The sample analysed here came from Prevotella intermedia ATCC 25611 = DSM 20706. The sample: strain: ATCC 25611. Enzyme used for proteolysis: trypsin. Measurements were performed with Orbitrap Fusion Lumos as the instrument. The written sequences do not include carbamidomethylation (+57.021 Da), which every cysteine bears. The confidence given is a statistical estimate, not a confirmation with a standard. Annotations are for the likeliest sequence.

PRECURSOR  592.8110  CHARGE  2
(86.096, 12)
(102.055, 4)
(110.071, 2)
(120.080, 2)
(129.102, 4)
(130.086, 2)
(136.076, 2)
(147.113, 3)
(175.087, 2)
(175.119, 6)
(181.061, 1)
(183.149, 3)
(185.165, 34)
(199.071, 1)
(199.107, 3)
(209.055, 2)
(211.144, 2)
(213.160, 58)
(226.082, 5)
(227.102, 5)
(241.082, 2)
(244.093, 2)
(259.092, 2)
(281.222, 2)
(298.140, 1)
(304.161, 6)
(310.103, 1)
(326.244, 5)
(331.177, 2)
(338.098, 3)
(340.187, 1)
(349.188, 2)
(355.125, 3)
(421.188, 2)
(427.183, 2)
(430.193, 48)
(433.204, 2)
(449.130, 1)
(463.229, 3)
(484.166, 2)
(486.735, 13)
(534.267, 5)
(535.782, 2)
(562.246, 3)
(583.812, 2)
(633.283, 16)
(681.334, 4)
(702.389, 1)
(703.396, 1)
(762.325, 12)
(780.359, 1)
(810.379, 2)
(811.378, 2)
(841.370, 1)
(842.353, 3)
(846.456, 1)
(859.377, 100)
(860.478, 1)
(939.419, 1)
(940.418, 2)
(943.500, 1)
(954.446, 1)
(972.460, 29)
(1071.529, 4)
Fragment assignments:
86.096,immonium L/I
102.055,immonium E
175.119,y1
183.149,LP-CO internal
185.165,a2
199.107,PE-CO internal
211.144,LP internal
213.160,b2
227.102,PE internal
241.082,EE-H2O internal
259.092,EE internal
298.140,PEA internal
304.161,y2
326.244,b3
340.187,LPE internal
421.188,y7-H2O²⁺
427.183,PEAE internal
430.193,y7²⁺
433.204,y3
486.735,y8²⁺
562.246,y4
633.283,y5
762.325,y6
841.370,y7-H2O
842.353,y7-NH3
859.377,y7
954.446,y8-H2O
972.460,y8
1071.529,y9
Candidates:
- IVLPEAEEER | 0.99
Precursor error: -0.9 ppm
Order not shown by the fragments: none